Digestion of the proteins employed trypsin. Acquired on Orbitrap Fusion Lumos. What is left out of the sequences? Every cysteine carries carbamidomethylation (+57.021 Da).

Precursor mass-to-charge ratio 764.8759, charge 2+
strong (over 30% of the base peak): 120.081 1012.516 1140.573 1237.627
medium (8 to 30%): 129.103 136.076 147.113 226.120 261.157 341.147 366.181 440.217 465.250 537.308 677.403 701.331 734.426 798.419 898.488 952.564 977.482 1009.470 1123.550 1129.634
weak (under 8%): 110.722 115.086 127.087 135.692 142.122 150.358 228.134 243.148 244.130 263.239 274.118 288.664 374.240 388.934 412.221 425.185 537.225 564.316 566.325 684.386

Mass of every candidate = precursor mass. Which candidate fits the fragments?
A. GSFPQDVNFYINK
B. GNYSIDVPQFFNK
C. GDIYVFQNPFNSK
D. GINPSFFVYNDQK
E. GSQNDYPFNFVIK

The answer is A, GSFPQDVNFYINK.

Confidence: secure
Peaks accounted for:
mz,ion
1237.627,y10
120.081,imm(F)
1012.516,y8
1140.573,y9
226.120,internal PQ
261.157,y2
341.147,internal PQD
798.419,y6
1123.550,y9-NH3
537.308,y4
136.076,imm(Y)
701.331,internal PQDVNF
440.217,internal PQDV
129.103,y1-H2O
147.113,y1
374.240,y3
274.118,b3-H2O
425.185,internal NFY
244.130,y2-NH3
243.148,y2-H2O
228.134,internal IN
Looks chimeric with: DLHVVIGPSTSSSYEINDDIK, 3+, precursor 763.71. Ions: b3 366.181, b4 465.250, b5 564.316, b6 677.403, b7 734.426